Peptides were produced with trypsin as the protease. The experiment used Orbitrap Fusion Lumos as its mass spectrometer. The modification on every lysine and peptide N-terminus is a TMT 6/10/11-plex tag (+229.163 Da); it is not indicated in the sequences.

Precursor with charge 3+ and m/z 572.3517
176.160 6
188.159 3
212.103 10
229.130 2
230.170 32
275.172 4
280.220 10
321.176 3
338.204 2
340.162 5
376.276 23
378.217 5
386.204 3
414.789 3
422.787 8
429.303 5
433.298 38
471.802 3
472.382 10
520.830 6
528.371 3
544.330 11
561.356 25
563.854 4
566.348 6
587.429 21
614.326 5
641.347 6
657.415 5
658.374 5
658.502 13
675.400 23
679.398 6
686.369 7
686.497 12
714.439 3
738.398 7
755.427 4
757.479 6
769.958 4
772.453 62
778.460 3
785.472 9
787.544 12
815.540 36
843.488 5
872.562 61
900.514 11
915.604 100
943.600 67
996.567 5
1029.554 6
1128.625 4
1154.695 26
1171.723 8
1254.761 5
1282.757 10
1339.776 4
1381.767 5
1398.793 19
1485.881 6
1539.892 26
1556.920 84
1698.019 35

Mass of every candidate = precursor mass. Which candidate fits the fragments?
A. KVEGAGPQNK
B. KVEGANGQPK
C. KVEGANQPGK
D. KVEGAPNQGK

KVEGAPNQGK, candidate D.

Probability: 99%
Fragment ions: a5 (915.604) | b5 (943.600) | y5 (772.453) | b4 (872.562) | y2 (433.298) | b3 (815.540) | tag ion (230.170) | b7 (1154.695) | y3 (561.356) | y4 (675.400) | y1 (376.276) | b1 (587.429) | a2 (658.502) | a3 (787.544) | b2 (686.497) | y7 (900.514) | y3-NH3 (544.330) | int PN (212.103) | b8 (1282.757) | parent-H2O^3 (566.348) | y8 (1029.554) | b6^2 (520.830) | y4-NH3 (658.374) | a8 (1254.761) | y6 (843.488) | int PNQ (340.162) | y5-NH3^2 (378.217) | y9 (1128.625) | y5-NH3 (755.427) | b9 (1339.776) | y4^2 (338.204)